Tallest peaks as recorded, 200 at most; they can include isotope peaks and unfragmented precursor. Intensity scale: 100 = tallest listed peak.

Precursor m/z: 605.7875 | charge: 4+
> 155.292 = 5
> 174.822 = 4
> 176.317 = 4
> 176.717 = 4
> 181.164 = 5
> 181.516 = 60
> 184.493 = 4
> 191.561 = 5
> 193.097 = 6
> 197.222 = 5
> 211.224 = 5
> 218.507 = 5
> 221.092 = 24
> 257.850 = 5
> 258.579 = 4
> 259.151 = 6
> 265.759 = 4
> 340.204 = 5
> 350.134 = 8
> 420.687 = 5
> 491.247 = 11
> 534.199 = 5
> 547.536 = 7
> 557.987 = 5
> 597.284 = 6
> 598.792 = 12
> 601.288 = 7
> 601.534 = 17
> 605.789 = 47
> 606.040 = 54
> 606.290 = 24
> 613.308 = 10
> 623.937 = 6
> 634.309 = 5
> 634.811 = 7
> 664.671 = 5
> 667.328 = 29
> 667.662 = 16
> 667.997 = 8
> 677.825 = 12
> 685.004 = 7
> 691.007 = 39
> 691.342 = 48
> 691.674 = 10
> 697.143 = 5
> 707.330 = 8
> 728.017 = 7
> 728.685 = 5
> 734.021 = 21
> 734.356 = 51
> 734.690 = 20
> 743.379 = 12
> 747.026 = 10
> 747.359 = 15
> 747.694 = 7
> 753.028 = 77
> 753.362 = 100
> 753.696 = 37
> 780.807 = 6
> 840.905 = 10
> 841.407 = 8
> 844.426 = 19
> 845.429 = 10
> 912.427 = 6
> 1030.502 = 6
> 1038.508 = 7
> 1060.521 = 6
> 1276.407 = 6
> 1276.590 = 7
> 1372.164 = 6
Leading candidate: YGEAYRPGTASASAGHTNTAQGPR
Posterior probability: 99%
Modifications: none | Chemical formula: C101H154N34O36 | Monoisotopic mass: 2419.1265 Da | Precursor error: -2.3 ppm | Share of listed intensity explained: 73% | Bond coverage: 12 of 23 | Protein: Uncharacterized protein (CHLRE_06g248900v5, A0A2K3DLT6) | Location: 521-544 | Species: Chlamydomonas reinhardtii
Peak labels:
* 753.362 = y23(3+) iso1
* 753.028 = y23(3+)
* 606.040 = precursor(4+) iso1
* 734.356 = y22(3+) iso1
* 691.342 = y21(3+) iso1
* 605.789 = precursor(4+)
* 691.007 = y21(3+)
* 753.696 = y23(3+) iso2
* 667.328 = y20(3+)
* 606.290 = precursor(4+) iso2
* 221.092 = b2
* 734.021 = y22(3+)
* 734.690 = y22(3+) iso2
* 844.426 = y8
* 601.534 = precursor-NH3(4+)
* 667.662 = y20(3+) iso1
* 598.792 = y12(2+)
* 743.379 = y7
* 677.825 = y14(2+)
* 491.247 = y9(2+)
* 691.674 = y21(3+) iso2
* 840.905 = y18(2+)
* 845.429 = y8 iso1
* 841.407 = y18(2+) iso1
* 667.997 = y20(3+) iso2
* 350.134 = b3
* 601.288 = precursor-H2O(4+)
* 634.811 = y13(2+) iso1
* 1038.508 = y10
* 193.097 = a2
* 634.309 = y13(2+)

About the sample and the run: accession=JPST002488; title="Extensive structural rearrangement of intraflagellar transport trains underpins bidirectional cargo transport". Biological source: Chlamydomonas reinhardtii. The sample was digested using trypsin. The instrument used was Orbitrap Eclipse.